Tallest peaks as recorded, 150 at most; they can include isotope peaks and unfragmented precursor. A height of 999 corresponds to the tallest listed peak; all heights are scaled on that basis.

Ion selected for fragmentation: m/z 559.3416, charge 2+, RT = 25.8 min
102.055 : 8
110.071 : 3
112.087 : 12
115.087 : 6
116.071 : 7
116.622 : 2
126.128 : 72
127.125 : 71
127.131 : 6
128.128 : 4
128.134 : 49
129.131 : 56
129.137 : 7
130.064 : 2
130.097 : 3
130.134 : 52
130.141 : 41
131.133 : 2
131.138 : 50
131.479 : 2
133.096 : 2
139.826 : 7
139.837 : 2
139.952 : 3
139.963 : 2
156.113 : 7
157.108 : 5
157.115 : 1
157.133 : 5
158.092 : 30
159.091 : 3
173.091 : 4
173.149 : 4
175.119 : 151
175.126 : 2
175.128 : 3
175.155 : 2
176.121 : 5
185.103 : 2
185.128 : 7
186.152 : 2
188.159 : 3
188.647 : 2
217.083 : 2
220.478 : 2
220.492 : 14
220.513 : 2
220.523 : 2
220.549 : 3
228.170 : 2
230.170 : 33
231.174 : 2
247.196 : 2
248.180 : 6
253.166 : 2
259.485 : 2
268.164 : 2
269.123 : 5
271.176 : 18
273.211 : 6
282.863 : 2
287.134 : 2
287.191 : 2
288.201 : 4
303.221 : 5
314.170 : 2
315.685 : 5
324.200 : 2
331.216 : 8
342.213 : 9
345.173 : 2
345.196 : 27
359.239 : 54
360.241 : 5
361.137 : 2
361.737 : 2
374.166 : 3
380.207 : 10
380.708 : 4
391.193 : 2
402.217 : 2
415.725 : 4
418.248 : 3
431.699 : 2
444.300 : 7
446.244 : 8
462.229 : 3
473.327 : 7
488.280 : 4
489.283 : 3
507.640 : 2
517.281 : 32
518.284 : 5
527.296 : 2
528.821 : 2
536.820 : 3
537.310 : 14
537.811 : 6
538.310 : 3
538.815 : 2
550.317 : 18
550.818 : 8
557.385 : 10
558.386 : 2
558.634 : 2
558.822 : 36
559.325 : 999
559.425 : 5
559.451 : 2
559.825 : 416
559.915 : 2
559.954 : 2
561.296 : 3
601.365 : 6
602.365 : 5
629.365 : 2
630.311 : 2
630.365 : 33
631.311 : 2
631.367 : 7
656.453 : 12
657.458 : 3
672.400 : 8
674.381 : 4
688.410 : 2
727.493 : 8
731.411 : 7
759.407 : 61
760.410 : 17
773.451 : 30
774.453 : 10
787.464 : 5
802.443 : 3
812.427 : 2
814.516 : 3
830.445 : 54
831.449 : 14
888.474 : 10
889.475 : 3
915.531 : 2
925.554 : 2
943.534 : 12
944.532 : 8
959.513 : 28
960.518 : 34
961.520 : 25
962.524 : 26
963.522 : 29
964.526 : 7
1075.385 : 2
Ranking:
1. [TMT6plex]-TILVASER, probability 0.99
Calculated monoisotopic mass: 1116.6706 Da
Precursor error: -1.7 ppm
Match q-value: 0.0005
Protein's organism: Oceanidesulfovibrio marinus
Measured neutral mass: 1116.669 Da
Order not fixed by the main ion series: none
Peaks accounted for: 102.055 imm(E), 112.087 imm(R-NH3), 126.128 reporter ion, 127.125 reporter ion, 127.131 reporter ion, 128.128 reporter ion, 128.134 reporter ion, 129.131 reporter ion, 129.137 reporter ion, 130.134 reporter ion, 130.141 reporter ion, 131.133 reporter ion, 131.138 reporter ion, 157.108 y1-H2O, 158.092 y1-NH3, 175.119 y1, 230.170 whole tag, 231.174 whole tag iso1, 287.134 y2-NH3, 303.221 a1, 331.216 b1, 374.166 y3-NH3, 391.193 y3, 444.300 b2, 462.229 y4, 557.385 b3, 558.386 b3 iso1, 561.296 y5, 656.453 b4, 657.458 b4 iso1, 674.381 y6, 727.493 b5, 787.464 y7, 814.516 b6, 925.554 b7-H2O
Probably co-isolated: [TMT6plex]-DTAIEALR [z=2] - 288.201 y2, 359.239 y3, 446.244 b2, 488.280 y4, 517.281 b3, 601.365 y5, 630.365 b4, 672.400 y6, 759.407 b5, 773.451 y7, 830.445 b6

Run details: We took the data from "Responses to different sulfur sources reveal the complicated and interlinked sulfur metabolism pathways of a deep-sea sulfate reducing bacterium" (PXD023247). The sample material stems from Oceanidesulfovibrio marinus. The sample: run type: fraction series; strain: CS1; material: cells. The digesting enzyme was trypsin. Acquisition details: instrument Q Exactive Plus, fragmentation HCD.